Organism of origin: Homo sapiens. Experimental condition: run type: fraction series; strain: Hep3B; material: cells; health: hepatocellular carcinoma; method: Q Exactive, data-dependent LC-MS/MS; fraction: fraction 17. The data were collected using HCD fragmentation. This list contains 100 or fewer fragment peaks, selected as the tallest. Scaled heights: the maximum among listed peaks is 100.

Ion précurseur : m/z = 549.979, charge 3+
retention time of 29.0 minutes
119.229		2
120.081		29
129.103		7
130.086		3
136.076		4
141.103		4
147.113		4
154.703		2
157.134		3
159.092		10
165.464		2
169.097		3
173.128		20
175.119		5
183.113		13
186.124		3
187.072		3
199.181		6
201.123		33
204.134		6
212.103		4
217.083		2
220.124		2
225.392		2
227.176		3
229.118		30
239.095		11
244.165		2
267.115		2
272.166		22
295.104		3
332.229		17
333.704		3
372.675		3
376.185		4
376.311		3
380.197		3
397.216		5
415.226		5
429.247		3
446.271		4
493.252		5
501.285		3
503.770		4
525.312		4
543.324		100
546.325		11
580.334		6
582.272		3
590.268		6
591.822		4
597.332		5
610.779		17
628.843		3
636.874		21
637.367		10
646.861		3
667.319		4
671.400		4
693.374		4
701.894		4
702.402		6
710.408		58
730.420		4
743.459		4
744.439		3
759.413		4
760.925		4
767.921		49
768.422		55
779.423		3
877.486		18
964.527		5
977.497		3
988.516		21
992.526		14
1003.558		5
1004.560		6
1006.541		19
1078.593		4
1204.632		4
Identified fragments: 204.134 y2 +KG | 332.229 y3 +K | 446.271 y4 +N | 543.324 y5 +P | 272.166 y5²⁺ | 1003.558 y9 | 580.334 y10²⁺ +R | 636.874 y11²⁺ +L | 710.408 y12²⁺ +F | 767.921 y13²⁺ +D | 229.118 b2 +LD | 376.185 b3 +F | 1006.541 b8 | 503.770 b8²⁺ | 186.124 y2-H2O | 429.247 y4-NH3 | 701.894 y12-NH3²⁺ | 759.413 y13-NH3²⁺ | 988.516 b8-H2O | 201.123 a2 | 212.103 int(PN) | 120.081 immonium F | 136.076 immonium Y | 702.402 y12-NH3²⁺ 13C | 768.422 y13²⁺ 13C
Potential peptides:
1. LDFLRPYTVPNKKG [0.99]
Modified residues: none; Backbone bonds with an ion: 10 of 13; Protein match: Proteasome subunit beta type-7 (PSMB7, Q99436); Organism: Homo sapiens; Measured neutral mass: 1646.915 Da; Order taken from the database: P6-T8, K13-G14